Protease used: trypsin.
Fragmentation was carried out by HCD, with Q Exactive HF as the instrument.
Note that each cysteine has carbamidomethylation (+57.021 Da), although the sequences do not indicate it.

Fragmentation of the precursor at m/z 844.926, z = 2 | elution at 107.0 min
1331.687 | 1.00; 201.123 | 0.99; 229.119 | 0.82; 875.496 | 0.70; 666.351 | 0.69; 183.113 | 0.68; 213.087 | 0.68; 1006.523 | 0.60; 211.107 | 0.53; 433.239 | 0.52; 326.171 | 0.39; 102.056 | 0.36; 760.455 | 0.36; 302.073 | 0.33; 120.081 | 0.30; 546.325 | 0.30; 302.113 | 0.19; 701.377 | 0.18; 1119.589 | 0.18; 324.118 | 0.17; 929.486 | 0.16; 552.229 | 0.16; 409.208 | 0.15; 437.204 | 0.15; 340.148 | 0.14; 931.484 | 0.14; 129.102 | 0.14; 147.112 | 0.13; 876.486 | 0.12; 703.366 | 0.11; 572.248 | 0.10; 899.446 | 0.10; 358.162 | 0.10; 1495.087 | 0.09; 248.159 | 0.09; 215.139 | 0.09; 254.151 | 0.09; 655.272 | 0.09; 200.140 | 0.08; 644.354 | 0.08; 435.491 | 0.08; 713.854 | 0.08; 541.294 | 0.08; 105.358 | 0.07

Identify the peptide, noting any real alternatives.
EVEPDLMDTLINATK 0.99

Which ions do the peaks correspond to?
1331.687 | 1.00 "y12"; 201.123 | 0.99 "a2"; 229.119 | 0.82 "b2"; 875.496 | 0.70 "y8"; 666.351 | 0.69 "y12 2+"; 183.113 | 0.68 "unassigned"; 213.087 | 0.68 "PD internal"; 1006.523 | 0.60 "y9"; 211.107 | 0.53 "b2-H2O"; 433.239 | 0.52 "y4"; 326.171 | 0.39 "VEP internal"; 102.056 | 0.36 "a1"; 760.455 | 0.36 "y7"; 302.073 | 0.33 "unassigned"; 120.081 | 0.30 "unassigned"; 546.325 | 0.30 "y5"; 302.113 | 0.19 "unassigned"; 701.377 | 0.18 "unassigned"; 1119.589 | 0.18 "y10"; 324.118 | 0.17 "unassigned"; 929.486 | 0.16 "unassigned"; 552.229 | 0.16 "b5-H2O"; 409.208 | 0.15 "unassigned"; 437.204 | 0.15 "b4-H2O"; 340.148 | 0.14 "b3-H2O"; 931.484 | 0.14 "unassigned"; 129.102 | 0.14 "y1-H2O"; 147.112 | 0.13 "y1"; 876.486 | 0.12 "unassigned"; 703.366 | 0.11 "unassigned"; 572.248 | 0.10 "unassigned"; 899.446 | 0.10 "unassigned"; 358.162 | 0.10 "b3"; 1495.087 | 0.09 "unassigned"; 248.159 | 0.09 "y2"; 215.139 | 0.09 "TL internal"; 254.151 | 0.09 "unassigned"; 655.272 | 0.09 "unassigned"; 200.140 | 0.08 "unassigned"; 644.354 | 0.08 "unassigned"; 435.491 | 0.08 "unassigned"; 713.854 | 0.08 "unassigned"; 541.294 | 0.08 "unassigned"; 105.358 | 0.07 "unassigned"

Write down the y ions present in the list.
y1, y2, y4, y5, y7, y8, y9, y10 and y12.